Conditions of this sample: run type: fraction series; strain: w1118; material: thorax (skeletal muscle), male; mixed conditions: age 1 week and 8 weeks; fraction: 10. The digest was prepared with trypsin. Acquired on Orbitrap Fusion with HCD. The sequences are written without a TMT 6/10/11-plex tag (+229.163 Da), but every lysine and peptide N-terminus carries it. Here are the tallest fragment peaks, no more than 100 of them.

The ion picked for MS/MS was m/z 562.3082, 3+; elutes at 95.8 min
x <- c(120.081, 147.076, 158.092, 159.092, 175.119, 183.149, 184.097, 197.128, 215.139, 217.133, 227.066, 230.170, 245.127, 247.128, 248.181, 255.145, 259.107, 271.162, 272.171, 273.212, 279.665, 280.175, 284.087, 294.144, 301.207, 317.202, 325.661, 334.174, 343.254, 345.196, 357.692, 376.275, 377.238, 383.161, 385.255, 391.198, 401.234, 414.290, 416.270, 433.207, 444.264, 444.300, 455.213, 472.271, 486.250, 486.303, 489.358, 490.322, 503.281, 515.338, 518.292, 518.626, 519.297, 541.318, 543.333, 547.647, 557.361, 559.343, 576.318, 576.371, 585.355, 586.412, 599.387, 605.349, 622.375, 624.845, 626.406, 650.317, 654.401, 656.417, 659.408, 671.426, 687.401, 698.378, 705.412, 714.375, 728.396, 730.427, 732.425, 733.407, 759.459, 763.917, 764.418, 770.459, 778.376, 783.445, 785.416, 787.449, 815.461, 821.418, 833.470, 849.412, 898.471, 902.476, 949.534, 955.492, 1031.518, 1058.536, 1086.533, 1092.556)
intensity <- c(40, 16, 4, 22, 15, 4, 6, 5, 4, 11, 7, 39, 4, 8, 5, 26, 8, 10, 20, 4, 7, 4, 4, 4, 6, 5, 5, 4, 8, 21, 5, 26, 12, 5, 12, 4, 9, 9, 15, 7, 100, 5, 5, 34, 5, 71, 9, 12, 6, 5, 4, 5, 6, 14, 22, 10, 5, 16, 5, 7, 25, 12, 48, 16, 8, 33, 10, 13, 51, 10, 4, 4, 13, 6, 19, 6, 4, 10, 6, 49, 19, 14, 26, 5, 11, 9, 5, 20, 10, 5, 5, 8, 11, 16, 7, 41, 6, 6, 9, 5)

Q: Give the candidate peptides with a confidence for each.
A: DVPLEDGMITLPR
Reliability: 0.99
Not ruled out: none found

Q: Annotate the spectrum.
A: 175.119 y1, 272.171 y2, 385.255 y3, 486.303 y4, 599.387 y5, 730.427 y6, 787.449 y7, 902.476 y8, 1031.518 y9, 345.196 b1, 444.264 b2, 541.318 b3, 654.401 b4, 783.445 b5, 898.471 b6, 955.492 b7, 1086.533 b8, 158.092 y1-NH3, 255.145 y2-NH3, 317.202 a1, 416.270 a2, 626.406 a4, 1058.536 a8, 455.213 PLED internal, 230.170 cleaved tag